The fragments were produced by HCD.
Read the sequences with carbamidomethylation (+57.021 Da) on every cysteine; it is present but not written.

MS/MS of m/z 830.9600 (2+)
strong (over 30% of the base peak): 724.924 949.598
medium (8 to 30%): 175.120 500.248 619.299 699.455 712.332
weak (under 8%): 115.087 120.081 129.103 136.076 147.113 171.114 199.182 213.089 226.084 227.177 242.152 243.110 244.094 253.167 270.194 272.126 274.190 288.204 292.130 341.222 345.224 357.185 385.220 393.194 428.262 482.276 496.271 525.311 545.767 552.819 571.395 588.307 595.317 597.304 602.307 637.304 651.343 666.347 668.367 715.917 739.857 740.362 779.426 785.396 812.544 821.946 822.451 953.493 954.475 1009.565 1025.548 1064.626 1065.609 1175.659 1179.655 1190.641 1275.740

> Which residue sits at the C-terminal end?
Arginine, R.

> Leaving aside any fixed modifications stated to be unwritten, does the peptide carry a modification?
No modifications to list.

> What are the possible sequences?
* PDIRDDHIGALLAVR | 0.99

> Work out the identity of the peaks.
y1	175.120
y2	274.190
y3	345.224
y5	571.395
y7	699.455
y8	812.544
y9	949.598
y10	1064.626
y11	1179.655
y13^2	724.924
b2	213.089
b4	482.276
b5	597.304
b6	712.332
b10^2	545.767
b11^2	602.307
y13-H2O^2	715.917
precursor-H2O^2	821.946
precursor-NH3^2	822.451
internal-IG	171.114
internal-LL-CO	199.182
internal-LL	227.177
internal-IGA	242.152
internal-IR	270.194
internal-DIR	385.220
internal-DIRD	500.248

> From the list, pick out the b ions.
b2, b4, b5, b6, b10 and b11.

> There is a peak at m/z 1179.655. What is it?
The identity of the m/z 1179.655 peak is y11: the last 11 residues (DDHIGALLAVR), charge 1+.

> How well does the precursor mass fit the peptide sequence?
The computed m/z is 830.9601; the error is therefore -0.1 ppm.

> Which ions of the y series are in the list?
y1, y2, y3, y5, y7, y8, y9, y10, y11 and y13.